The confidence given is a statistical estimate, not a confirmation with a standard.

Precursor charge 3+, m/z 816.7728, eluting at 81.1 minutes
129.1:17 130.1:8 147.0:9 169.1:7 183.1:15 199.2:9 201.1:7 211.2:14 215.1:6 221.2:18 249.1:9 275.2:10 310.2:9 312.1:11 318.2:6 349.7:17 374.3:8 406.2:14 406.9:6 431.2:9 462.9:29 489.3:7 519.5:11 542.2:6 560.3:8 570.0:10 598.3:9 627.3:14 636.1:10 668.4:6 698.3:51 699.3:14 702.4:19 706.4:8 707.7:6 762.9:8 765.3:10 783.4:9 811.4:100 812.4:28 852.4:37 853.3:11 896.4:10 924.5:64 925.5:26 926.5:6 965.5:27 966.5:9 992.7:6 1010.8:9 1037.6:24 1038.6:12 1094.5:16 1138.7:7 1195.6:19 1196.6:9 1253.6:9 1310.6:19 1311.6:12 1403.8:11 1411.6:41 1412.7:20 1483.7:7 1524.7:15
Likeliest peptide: RMEPIAIIITDTEISEFDVKK - 0.99
Modified residues: none
Elemental formula: C109H182N26O35S
Calculated monoisotopic mass: 2447.2982 Da
Bonds covered: 15 of 20
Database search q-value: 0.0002
Protein: A-kinase anchor protein 5 (Akap5, D3YVF0)
Position in protein: 652-672
Species: Mus musculus
Ions assigned: 129.1: a1 or y1-H2O, 147.0: y1, 275.2: y2, 349.7: b6^2, 374.3: y3, 406.2: b7^2, 462.9: b8^2, 489.3: y4, 519.5: b9^2, 570.0: b10^2, 598.3: y10^2, 627.3: b5, 698.3: b6, 699.3: b6 iso1, 706.4: y12^2, 762.9: y13^2, 765.3: y6, 783.4: a7, 811.4: b7, 812.4: b7 iso1, 852.4: y7, 853.3: y7 iso1, 924.5: b8, 925.5: b8 iso1, 965.5: y8, 966.5: y8 iso1, 1037.6: b9, 1038.6: b9 iso1, 1094.5: y9, 1138.7: b10, 1195.6: y10, 1196.6: y10 iso1, 1253.6: b11, 1310.6: y11, 1311.6: y11 iso1, 1411.6: y12, 1412.7: y12 iso1, 1483.7: b13, 1524.7: y13

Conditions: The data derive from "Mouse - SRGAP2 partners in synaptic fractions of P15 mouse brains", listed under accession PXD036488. Sample source (organism): Mus musculus. The sample: strain: Swiss; material: brain synaptic membrane fraction; time: postnatal day 15; extract: co-immunoprecipitation, on-bead tryptic digest. The digest was prepared with trypsin. Which instrument and fragmentation? Orbitrap Fusion and HCD. Low-resolution MS/MS; allow 0.5 m/z on fragment masses.